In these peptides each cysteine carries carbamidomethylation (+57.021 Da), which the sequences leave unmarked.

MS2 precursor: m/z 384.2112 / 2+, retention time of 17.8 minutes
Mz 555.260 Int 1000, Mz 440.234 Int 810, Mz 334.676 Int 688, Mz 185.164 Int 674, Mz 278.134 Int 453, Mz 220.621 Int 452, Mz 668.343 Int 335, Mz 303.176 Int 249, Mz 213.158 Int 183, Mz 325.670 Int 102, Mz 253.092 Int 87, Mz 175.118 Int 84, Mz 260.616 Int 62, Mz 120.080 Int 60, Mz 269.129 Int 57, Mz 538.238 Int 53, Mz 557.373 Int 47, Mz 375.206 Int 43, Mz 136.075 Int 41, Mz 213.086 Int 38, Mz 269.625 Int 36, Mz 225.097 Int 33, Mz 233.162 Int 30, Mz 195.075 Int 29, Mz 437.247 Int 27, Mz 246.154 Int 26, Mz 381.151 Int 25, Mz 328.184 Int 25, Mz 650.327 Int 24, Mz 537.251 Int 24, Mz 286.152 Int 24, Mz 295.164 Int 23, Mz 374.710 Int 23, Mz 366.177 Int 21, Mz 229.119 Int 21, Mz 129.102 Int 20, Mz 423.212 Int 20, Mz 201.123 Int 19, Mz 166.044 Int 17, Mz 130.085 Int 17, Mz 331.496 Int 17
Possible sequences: {"VIHADGR": "25%", "VIHDAGR": "25%", "another sequence or form": "50%"}
Identified fragments (first sequence):
* 555.260 = y5
* 334.676 = y6^2
* 185.164 = a2
* 278.134 = y5^2
* 668.343 = y6
* 213.158 = b2
* 325.670 = y6-18^2
* 175.118 = y1
* 269.129 = y5-18^2
* 538.238 = y5-17
* 375.206 = prec-18^2
* 381.151 = internal HADG
* 650.327 = y6-18
* 537.251 = y5-18

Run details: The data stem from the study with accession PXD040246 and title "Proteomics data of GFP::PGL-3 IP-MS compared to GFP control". The biological material was derived from Caenorhabditis elegans. Embryo extracts incubated with GFP-Trap beads, washed, boiled in SDS buffer, SDS-PAGE and in-gel digestion; nanoLC (C18, 73-min gradient) on Orbitrap Exploris 480 with FAIMS Pro (CV -45/-65), DDA, label-free quantification. Sample conditions: material: embryos; treatment: heat stress (26 °C); extract: GFP-Trap immunoprecipitation. Digestion protease: trypsin. Instrument: Orbitrap Exploris 480, HCD.